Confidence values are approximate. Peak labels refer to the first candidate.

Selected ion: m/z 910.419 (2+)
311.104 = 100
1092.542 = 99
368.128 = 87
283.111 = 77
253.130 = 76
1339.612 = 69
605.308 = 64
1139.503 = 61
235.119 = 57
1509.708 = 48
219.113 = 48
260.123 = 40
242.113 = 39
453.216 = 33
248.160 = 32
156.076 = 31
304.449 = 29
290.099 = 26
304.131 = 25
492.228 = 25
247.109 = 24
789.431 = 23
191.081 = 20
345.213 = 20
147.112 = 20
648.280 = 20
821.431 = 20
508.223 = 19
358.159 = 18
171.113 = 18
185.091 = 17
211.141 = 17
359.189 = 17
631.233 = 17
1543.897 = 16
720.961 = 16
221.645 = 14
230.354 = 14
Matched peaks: 311.104 b2; 368.128 b3; 283.111 a2; 1339.612 y11; 605.308 y5; 1139.503 y9; 1509.708 y13; 248.160 y2; 492.228 y4; 247.109 b2-CH4SO; 789.431 y7; 147.112 y1; 358.159 int. LDE; 171.113 int. GI; 359.189 y3-H2O
Match: M(ox)YGISLC(cys)QAILDETK - fairly confident
Modifications: oxidation on M1 and cysteinylation on C7
Formula: C76H126N18O27S3
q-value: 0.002
Protein: Annexin A1 (ANXA1, P04083)
Neutral mass: 1818.823 Da

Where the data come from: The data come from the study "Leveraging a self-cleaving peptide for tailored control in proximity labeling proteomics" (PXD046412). Species: Homo sapiens. Experimental condition: material: cells; extract: streptavidin pull-down of biotinylated proteins. Digestion was done with trypsin. Analysis was carried out on Q Exactive HF. Charge deconvolution was applied to those fragments whose charge was readable.